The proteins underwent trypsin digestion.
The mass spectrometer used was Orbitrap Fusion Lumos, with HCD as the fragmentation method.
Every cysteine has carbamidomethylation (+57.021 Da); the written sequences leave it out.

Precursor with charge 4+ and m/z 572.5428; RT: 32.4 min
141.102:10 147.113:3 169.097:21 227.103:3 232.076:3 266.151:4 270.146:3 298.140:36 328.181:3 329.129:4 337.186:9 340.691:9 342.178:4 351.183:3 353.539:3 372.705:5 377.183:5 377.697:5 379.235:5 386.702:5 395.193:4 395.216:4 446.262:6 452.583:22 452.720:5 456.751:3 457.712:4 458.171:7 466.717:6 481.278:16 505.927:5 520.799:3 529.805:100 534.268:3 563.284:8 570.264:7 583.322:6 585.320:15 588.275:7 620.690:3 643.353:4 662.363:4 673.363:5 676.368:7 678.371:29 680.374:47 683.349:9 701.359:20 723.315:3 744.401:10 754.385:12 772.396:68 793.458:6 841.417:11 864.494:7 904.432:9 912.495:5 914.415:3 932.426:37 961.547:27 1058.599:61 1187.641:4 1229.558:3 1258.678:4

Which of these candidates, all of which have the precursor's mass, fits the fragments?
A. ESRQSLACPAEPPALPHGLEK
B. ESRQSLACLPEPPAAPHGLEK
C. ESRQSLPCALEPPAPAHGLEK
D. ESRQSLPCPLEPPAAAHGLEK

The answer is A. Matched b and y ions stand at 25 for A, 15 for B, 7 for C and 7 for D.

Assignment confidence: 99%
Labelled peaks: y10^2 (529.81); b7 (772.40); y10 (1058.60); y6 (680.37); b8 (932.43); internal PAE (298.14); y13^2 (678.37); y9 (961.55); y13^3 (452.58); internal PA (169.10); b6 (701.36); y9^2 (481.28); y11-H2O^2 (585.32); b7-H2O (754.39); internal PA-CO (141.10); a7 (744.40); a8 (904.43); b6-H2O (683.35); y6^2 (340.69); internal PAEPPA (563.28); b5 (588.28); b5-H2O (570.26); internal CPAE (458.17); y8 (864.49); y7 (793.46); y4 (446.26); b8^2 (466.72); y5 (583.32); b7^2 (386.70); internal PPAL (379.24); y14^3 (505.93); b7-H2O^2 (377.70); a6 (673.36); internal PAEP (395.19); y11 (1187.64); internal ACP (329.13); b8-H2O^2 (457.71); y12 (1258.68); b6-H2O^2 (342.18); internal PPA (266.15); y6-H2O (662.36); b11 (1229.56); internal AC (232.08); y10-H2O^2 (520.80); b8-H2O (914.42); y10^3 (353.54); internal PHGLE (534.27); y1 (147.11); internal EP (227.10); b6^2 (351.18)